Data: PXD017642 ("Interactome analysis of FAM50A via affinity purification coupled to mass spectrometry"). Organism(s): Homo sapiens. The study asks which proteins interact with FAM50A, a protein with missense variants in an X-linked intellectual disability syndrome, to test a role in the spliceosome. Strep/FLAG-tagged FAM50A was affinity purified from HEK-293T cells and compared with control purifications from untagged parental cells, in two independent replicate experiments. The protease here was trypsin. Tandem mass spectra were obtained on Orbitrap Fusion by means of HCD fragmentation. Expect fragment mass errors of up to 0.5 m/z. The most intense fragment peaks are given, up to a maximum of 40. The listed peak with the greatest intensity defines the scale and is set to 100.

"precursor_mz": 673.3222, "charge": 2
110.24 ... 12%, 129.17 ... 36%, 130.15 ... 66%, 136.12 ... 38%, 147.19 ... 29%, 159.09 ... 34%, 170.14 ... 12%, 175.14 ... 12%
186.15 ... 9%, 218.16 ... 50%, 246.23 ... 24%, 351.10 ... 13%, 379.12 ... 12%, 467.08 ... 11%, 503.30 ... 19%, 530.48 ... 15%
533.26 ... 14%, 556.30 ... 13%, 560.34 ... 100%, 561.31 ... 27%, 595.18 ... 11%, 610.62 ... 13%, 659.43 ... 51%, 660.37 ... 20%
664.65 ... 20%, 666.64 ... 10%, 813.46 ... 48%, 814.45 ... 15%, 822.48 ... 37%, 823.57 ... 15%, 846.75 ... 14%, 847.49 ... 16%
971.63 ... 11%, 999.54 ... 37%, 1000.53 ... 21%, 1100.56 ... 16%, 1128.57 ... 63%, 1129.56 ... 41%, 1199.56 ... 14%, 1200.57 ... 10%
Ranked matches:
- [+27.9949]-EELRQEWEAK	0.80
Neutral mass: 1344.630 Da
Peak identities:
  129.17 y1-H2O
  130.15 a1
  147.19 y1
  159.09 W immonium
  218.16 y2
  530.48 y8^2
  533.26 y4
  556.30 b4
  595.18 y9^2
  664.65 precursor-H2O^2
  813.46 b6
  814.45 b6+i
  999.54 b7
  1000.53 b7+i
  1100.56 a8
  1128.57 b8
  1129.56 b8+i
  1199.56 b9
  1200.57 b9+i